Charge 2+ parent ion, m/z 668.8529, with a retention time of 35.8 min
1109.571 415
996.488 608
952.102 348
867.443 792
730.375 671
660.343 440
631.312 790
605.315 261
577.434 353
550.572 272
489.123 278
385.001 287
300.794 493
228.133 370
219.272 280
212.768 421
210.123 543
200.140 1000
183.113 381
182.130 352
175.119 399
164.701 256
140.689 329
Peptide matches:
1) QVIEHVQAQER - almost certain, 99%
Modifications: none
Elemental formula: C56H93N19O19
Calculated mass: 1335.6895 Da
Intensity explained: 58%
Cleavages seen: 6 of 10
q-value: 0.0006
Protein match: PML nuclear body scaffold (Pml, F1M589)
Protein positions: 306-316
Organism: Rattus norvegicus
Order not shown by the fragments: Q1-V2, Q7-E10
Explained peaks:
* 200.140 = a2
* 867.443 = y7
* 631.312 = y5
* 730.375 = y6
* 996.488 = y8
* 210.123 = b2-H2O
* 660.343 = precursor-NH3²⁺
* 1109.571 = y9
* 175.119 = y1
* 228.133 = b2

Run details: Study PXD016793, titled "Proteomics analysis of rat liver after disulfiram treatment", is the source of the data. The specimen is from Rattus norvegicus. Cleavage enzyme: trypsin. The fragmentation method was HCD, and the measurements were made on Q Exactive.